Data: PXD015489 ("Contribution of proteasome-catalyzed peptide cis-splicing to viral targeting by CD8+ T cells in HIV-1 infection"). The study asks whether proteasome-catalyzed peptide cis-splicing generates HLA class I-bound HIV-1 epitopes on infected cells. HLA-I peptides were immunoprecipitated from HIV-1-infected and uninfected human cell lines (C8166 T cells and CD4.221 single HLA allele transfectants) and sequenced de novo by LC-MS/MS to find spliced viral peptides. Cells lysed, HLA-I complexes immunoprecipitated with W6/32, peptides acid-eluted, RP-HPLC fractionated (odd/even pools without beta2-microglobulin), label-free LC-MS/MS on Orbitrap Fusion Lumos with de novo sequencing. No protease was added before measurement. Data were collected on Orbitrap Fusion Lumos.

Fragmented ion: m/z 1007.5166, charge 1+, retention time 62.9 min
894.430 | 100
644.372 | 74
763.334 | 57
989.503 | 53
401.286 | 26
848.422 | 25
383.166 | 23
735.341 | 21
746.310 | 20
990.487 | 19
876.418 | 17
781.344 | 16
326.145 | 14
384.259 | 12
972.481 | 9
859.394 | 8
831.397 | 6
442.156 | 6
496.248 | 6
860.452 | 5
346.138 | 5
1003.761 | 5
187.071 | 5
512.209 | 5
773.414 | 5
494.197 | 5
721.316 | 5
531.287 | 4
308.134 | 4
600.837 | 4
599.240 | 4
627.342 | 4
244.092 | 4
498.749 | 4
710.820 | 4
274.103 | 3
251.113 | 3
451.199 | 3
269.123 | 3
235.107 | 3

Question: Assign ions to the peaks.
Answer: 401.286 [y(3)]; 644.372 [y(6)]; 773.414 [y(7)]; 860.452 [y(8)]; 235.107 [b(2)]; 763.334 [b(7)]; 876.418 [b(8)]; 627.342 [y(6)-NH3]; 746.310 [b(7)-NH3]; 859.394 [b(8)-NH3]; 735.341 [a(7)]; 848.422 [a(8)]; 989.503 [parent-H2O]; 990.487 [parent-NH3]; 187.071 [EG internal]; 244.092 [EGG internal]; 274.103 [SEG internal]

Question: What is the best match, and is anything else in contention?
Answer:
1. FSEGGERLL: firm

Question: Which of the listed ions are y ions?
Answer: y3, y6, y7 and y8.

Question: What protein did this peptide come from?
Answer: mRNA decay activator protein ZFP36L1 (ZFP36L1, Q07352), residues 91 to 99.

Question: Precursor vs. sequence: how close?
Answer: The m/z should be 1007.5156 in theory, so the error is +1.0 ppm.

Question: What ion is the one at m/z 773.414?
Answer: Identity of m/z 773.414: y(7) - the last 7 residues (EGGERLL), charge 1+.